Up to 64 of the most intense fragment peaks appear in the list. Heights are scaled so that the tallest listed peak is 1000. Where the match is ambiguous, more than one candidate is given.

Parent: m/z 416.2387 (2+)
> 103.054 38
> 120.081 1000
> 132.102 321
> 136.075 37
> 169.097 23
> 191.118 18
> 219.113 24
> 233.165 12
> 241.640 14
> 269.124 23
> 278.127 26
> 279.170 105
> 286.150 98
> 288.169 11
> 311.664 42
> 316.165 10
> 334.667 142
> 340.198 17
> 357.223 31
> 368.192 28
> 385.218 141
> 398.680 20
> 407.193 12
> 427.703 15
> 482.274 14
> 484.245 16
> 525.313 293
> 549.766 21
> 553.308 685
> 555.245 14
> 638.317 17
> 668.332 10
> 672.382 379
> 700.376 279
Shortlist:
- (ac)-SRVPAFL (confident, 99%)
Modifications: acetylation on the N-terminus
Chemical formula: C39H62N10O10
Theoretical neutral mass: 830.4650 Da
Precursor mass error: -2.6 ppm
Explained intensity: 89%
Bond coverage: 5 of 6
Protein match: Ketimine reductase mu-crystallin (CRYM, Q14894)
Protein positions: 2-8
Observed mass: 830.463 Da
Order not shown by the fragments: S1-R2
Fragment ions:
mz,ion
120.081,F immonium
132.102,y1
169.097,PA internal
191.118,AF-28 internal
219.113,AF internal
241.640,b4^2
269.124,b2-17
279.170,y2
286.150,b2
316.165,PAF internal
357.223,a3
368.192,b3-17
385.218,b3
482.274,b4
525.313,a5
553.308,b5
672.382,a6
700.376,b6

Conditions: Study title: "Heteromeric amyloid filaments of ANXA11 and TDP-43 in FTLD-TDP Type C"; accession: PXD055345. Origin (species): Homo sapiens. The sample: material: prefrontal cortex, sarkosyl-insoluble filament extract; clinical group: FTLD-TDP type C; extract: sarkosyl-insoluble, chymotrypsin digest; fraction: 4. The peptides result from digestion with chymotrypsin. The fragmentation method was HCD, and the measurements were made on Q Exactive Plus.